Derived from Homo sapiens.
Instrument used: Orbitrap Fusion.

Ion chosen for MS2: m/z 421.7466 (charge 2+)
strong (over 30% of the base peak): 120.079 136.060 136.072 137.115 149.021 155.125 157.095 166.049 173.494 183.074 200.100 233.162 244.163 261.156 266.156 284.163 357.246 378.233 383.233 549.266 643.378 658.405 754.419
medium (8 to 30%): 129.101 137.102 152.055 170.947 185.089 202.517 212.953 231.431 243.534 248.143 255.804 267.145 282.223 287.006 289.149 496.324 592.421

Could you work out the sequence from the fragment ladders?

A precursor at m/z 421.7466 with charge 2+ means a neutral mass of 841.479 Da.

The y series is read from the C-terminus and starts from water plus a proton (19.018):
y1 155.125: +136.107 = K(+8.01)
y2 284.163: +129.038 = E
y3 383.233: +99.070 = V
y4 496.324: +113.091 = L/I
y5 643.378: +147.054 = F
Whole peptide (MH+) minus the last y ion: 199.11 = tentatively A + Q, order unknown

These steps get as far as [199.11]FLVEK(+8), leaving the gaps open. I and L are not distinguished.

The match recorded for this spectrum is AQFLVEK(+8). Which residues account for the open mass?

199.11 = AQ (calculated 199.096)
Calculated mass 841.479 Da; observed 841.479 Da.

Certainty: 0.99
Annotated peaks:
  155.125 y1
  284.163 y2
  383.233 y3
  496.324 y4
  643.378 y5
  200.100 b2
  137.115 y1-H2O
  266.156 y2-H2O
  267.145 y2-NH3
  754.419 y6-NH3
  183.074 b2-NH3
  120.079 imm F